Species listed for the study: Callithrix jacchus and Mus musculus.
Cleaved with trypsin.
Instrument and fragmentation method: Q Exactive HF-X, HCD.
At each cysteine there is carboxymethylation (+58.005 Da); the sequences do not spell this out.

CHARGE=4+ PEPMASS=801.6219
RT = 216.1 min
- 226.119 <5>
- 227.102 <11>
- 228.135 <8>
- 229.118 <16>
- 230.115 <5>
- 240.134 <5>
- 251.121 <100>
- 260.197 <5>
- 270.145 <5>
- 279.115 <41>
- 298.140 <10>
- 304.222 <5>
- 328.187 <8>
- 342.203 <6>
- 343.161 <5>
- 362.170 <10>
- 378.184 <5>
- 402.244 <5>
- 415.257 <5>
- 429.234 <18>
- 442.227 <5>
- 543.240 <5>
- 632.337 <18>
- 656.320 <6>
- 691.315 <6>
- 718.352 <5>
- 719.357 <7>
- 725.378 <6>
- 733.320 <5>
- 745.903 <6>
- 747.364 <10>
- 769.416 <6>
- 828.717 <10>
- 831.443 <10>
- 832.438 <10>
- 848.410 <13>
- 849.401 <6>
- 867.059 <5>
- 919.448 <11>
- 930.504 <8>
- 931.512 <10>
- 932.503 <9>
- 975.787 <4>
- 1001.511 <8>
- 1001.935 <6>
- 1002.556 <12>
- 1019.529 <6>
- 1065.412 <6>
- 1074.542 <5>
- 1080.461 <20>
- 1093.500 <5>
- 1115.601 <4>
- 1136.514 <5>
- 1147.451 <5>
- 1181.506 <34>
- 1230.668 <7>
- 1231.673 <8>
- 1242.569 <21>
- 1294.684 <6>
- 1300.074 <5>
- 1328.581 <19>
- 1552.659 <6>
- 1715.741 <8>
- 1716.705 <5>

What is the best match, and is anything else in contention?
MFVDLNPDSDKIIYSHFTCATDTENIR (very strong)

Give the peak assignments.
y3 at 402.24, y5 at 632.34, y6 at 747.36, y7 at 848.41, y8 at 919.45, y9 at 1080.46, y10 at 1181.51, y11 at 1328.58, y12^2 at 733.32, y13 at 1552.66, y14 at 1715.74, y19^2 at 1136.51, y21^2 at 1242.57, y21^3 at 828.72, y25^3 at 975.79, b2 at 279.12, b3 at 378.18, a2 at 251.12, LN internal at 228.14, DL internal at 229.12, VDL internal at 328.19, DLN internal at 343.16, FVD internal at 362.17, VDLN internal at 442.23, PDSDK internal at 543.24, PDSDKI internal at 656.32

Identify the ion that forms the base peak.
m/z 251.121 is labelled a2, which refers to the first 2 residues (MF), charge 1+, minus CO.

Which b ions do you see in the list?
b2 and b3.

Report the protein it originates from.
Guanine nucleotide-binding protein subunit alpha-11 (Gna11, P21278, Mus musculus), residues 312 to 338 (not unique: other genes encoding it, 3).

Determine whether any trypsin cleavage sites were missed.
Yes, 1; the enzyme did not cut after K11.